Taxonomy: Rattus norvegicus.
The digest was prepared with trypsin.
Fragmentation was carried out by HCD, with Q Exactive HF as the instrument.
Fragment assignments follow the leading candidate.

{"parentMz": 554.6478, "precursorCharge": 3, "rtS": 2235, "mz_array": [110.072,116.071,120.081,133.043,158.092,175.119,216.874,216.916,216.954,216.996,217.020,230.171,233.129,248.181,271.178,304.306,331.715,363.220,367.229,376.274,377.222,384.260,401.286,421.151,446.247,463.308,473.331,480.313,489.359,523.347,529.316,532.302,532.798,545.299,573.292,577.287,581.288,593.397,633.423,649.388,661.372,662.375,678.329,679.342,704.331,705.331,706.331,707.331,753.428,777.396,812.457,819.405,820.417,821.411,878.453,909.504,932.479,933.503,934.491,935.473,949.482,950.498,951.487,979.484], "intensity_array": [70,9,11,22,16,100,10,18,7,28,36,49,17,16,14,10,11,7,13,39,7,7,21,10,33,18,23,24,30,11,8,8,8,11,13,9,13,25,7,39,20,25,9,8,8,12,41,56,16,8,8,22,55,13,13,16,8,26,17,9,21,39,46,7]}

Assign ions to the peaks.
* 376.274 = y1
* 489.359 = y2
* 649.388 = y3
* 812.457 = y4
* 909.504 = y5
* 367.229 = b1
* 480.313 = b2
* 593.397 = b3
* 753.428 = b4
* 377.222 = b4(2+)
* 421.151 = int C(cam)PY
* 110.072 = immonium H
* 133.043 = immonium C(cam)
* 230.171 = whole tag

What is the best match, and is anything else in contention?
(tmt)-HLLC(cam)PYC(cam)LK(tmt)
How sure: very high, 99%
Other candidates: none
Probable second peptide in the scan: (tmt)-TDMELLR/2 at m/z 553.81, with y1 175.119, y3 401.286, b2 446.247, b3 577.287, y5 661.372, b4 706.331